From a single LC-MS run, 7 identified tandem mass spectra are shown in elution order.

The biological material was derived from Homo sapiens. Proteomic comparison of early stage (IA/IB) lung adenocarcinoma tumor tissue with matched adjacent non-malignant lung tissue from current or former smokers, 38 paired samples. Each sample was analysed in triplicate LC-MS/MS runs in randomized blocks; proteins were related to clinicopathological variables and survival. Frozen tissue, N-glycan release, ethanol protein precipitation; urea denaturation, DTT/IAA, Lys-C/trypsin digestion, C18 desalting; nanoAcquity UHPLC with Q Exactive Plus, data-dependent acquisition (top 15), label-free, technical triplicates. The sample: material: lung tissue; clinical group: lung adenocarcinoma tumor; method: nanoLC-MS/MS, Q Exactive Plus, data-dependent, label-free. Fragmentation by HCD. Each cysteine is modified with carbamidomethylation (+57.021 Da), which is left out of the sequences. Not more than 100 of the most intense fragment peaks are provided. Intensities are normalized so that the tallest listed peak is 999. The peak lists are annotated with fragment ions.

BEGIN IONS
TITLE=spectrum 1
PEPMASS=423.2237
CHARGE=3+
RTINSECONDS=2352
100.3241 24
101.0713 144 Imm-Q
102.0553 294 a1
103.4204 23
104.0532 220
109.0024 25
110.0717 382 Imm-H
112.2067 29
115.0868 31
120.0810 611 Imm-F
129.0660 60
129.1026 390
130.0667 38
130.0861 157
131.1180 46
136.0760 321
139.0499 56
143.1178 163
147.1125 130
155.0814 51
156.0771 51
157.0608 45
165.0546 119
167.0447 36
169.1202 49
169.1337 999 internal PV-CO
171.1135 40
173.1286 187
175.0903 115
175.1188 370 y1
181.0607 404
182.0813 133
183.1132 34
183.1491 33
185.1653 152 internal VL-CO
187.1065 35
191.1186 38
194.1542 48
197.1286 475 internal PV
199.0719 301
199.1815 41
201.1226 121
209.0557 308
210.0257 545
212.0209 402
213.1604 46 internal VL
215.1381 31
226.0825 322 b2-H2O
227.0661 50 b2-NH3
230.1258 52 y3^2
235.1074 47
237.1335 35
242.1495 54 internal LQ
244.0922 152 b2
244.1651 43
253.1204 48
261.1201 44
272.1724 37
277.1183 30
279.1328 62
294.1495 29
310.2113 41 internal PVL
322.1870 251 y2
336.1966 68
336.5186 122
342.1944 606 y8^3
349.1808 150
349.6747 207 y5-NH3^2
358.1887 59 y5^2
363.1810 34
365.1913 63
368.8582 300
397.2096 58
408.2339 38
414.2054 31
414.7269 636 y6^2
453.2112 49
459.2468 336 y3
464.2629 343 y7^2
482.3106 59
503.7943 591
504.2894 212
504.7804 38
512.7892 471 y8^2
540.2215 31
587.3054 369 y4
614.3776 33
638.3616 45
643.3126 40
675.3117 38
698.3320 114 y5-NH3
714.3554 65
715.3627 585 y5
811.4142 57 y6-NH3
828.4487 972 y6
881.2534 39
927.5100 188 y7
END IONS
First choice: ENPVLQQHFR - confident, 99%
Cleavages seen: 8 of 9

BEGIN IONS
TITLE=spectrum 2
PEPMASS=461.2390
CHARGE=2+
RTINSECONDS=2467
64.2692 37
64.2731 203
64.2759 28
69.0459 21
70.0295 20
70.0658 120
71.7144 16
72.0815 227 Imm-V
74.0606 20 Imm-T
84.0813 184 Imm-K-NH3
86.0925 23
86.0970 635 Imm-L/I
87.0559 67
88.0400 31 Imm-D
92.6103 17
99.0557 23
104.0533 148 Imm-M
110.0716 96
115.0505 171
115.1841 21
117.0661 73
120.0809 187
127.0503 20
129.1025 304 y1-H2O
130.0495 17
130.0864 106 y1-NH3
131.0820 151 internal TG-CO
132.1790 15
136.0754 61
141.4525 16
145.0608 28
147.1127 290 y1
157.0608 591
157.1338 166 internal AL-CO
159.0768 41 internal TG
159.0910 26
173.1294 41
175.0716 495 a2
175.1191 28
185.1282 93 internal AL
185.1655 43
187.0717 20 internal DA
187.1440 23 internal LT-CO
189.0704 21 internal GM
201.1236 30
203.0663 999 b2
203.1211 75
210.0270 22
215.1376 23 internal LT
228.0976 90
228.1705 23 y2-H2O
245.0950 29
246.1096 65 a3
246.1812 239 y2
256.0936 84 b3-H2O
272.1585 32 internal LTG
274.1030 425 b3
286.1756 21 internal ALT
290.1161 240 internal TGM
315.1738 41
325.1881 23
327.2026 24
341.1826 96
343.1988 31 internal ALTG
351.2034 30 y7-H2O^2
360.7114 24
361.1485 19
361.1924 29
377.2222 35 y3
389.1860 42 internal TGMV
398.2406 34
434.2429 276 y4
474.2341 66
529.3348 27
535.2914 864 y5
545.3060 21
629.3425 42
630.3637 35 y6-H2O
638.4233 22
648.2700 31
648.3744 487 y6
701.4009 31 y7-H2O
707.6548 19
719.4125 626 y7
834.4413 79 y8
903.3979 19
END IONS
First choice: SDALTGMVK - confident, 99%
Cleavages seen: 8 of 8

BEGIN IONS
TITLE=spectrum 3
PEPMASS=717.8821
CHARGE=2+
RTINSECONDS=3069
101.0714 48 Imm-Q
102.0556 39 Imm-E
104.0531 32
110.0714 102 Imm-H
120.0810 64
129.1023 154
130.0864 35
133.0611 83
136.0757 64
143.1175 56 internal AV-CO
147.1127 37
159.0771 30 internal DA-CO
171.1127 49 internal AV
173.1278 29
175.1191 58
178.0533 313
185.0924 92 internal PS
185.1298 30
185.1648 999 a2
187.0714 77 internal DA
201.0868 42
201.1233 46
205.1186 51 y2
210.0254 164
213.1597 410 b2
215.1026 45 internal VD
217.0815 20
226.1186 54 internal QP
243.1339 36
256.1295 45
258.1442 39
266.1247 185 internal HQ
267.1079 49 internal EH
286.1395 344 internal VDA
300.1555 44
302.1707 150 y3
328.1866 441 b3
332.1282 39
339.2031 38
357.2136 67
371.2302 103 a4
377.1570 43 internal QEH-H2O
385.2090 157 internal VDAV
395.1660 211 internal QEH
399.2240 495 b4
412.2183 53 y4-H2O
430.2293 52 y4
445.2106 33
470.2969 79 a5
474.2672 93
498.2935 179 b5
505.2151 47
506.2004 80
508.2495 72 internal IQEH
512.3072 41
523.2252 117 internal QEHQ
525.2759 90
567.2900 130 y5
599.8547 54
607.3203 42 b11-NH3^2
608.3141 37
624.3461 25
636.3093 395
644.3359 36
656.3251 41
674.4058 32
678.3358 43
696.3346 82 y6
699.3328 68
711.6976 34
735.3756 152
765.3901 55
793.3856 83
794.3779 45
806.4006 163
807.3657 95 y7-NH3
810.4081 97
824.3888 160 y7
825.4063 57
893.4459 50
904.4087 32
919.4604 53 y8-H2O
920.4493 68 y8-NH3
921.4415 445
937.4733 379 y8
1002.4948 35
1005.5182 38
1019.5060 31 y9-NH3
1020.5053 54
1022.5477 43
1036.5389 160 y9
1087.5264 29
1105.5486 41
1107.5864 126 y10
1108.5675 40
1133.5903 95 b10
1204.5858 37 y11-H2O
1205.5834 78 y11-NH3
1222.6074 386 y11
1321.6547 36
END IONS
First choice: IVDAVIQEHQPSV - confident, 99%
Cleavages seen: 10 of 12

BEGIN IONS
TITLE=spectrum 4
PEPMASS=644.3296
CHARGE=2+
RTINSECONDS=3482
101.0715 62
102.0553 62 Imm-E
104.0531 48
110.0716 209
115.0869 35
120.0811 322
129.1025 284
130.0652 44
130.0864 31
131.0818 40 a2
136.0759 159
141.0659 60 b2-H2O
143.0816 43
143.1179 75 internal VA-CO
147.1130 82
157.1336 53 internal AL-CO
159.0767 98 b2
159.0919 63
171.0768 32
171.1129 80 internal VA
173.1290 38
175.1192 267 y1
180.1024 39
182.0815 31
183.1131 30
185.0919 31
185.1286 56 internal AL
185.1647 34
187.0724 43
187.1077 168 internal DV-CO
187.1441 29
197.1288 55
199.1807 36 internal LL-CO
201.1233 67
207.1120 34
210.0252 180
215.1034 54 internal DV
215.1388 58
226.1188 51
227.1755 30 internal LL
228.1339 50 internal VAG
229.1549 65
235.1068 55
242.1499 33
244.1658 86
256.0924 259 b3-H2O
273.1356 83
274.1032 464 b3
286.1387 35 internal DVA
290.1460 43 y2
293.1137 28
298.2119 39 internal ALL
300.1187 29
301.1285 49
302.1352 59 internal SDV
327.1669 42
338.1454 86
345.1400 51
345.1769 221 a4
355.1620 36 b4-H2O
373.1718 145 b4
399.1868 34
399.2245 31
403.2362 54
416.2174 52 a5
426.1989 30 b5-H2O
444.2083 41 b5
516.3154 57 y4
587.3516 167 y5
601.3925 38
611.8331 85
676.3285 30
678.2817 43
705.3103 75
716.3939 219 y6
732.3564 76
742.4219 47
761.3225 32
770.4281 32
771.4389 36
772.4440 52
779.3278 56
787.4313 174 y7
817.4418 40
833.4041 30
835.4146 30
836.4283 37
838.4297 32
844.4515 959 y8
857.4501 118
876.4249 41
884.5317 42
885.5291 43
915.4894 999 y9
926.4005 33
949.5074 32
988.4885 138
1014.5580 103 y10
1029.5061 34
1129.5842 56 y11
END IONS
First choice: ASDVAGAEALLDR - confident, 99%
Cleavages seen: 10 of 12

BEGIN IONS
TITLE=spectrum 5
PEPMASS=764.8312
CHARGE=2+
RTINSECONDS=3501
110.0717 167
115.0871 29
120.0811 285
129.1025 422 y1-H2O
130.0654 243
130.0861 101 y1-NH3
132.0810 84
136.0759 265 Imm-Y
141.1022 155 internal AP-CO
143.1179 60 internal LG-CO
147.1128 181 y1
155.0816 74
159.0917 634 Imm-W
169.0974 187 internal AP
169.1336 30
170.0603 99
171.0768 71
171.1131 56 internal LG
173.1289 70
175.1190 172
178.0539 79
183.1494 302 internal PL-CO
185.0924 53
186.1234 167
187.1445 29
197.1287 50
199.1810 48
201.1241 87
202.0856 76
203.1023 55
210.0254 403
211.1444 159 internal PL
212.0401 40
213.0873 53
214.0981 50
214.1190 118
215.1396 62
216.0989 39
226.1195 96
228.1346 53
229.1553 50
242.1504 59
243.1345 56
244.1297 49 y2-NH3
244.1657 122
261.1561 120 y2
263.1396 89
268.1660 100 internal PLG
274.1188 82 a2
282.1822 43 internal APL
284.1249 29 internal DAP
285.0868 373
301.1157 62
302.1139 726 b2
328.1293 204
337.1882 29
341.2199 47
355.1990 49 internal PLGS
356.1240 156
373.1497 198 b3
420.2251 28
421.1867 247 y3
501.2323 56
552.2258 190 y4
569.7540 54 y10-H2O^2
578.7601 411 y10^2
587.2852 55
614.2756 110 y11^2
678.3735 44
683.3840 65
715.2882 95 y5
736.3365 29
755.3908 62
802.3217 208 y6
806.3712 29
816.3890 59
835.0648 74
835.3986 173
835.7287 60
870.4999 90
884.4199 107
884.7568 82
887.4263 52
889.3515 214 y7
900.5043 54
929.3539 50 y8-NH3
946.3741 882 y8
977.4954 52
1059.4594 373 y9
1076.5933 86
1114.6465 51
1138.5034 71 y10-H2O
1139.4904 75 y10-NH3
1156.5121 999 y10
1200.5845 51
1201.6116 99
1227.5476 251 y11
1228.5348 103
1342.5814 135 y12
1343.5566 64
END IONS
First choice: WDAPLGSSYMCNK - confident, 99%
Cleavages seen: 12 of 12

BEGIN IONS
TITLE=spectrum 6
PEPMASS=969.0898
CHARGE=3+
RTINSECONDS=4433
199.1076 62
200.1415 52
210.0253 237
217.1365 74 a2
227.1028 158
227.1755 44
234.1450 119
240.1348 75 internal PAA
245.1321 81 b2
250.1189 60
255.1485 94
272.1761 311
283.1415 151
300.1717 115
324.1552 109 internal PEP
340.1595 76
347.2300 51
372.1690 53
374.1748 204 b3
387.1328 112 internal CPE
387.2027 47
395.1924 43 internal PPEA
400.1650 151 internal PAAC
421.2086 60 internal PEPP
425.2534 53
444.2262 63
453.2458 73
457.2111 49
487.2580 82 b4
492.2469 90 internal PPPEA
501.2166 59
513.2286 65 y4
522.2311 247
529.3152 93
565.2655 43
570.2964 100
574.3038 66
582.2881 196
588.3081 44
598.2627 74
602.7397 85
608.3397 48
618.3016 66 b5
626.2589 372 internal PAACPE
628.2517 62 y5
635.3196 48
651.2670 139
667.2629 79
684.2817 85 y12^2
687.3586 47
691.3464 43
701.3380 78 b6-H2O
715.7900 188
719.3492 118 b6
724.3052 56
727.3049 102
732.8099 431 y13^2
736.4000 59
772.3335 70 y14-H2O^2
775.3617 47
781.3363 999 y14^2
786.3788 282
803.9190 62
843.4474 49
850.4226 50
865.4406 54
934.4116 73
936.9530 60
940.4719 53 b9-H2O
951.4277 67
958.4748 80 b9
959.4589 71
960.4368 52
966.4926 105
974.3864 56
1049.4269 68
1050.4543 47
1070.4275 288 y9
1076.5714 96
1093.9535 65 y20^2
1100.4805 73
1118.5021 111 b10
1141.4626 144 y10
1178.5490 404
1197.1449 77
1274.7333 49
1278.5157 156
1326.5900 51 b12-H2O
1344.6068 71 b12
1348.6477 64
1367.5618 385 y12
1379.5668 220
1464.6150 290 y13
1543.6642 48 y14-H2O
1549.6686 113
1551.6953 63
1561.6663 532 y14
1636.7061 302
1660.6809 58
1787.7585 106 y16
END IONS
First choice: LMELMTPAACPEPPPEAPTEDDHDEL - confident, 99%
Cleavages seen: 14 of 25

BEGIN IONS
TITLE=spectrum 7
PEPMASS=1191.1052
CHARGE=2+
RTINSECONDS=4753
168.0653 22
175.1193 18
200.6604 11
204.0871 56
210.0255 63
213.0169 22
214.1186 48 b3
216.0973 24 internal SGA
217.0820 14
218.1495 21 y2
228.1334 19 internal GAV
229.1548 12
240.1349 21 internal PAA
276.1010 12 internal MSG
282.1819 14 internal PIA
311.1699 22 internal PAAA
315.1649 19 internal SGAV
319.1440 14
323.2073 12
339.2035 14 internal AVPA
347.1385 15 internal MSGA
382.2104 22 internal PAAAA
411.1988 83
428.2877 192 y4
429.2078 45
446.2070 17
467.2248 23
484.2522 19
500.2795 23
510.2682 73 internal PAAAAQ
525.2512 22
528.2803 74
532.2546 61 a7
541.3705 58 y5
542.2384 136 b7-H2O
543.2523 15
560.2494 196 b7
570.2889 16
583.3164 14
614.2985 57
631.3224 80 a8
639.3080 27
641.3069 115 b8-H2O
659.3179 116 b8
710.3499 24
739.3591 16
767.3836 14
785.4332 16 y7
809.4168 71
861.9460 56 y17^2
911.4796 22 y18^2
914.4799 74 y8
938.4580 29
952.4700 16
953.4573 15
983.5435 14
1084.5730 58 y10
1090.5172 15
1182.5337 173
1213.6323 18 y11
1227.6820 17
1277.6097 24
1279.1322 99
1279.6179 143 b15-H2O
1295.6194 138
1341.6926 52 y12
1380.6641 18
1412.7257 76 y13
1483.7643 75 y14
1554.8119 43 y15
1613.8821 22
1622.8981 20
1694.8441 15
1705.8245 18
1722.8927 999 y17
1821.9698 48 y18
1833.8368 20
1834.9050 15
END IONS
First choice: GGVMSGAVPAAAAQEAVEEDIPIAK - confident, 99%
Cleavages seen: 14 of 24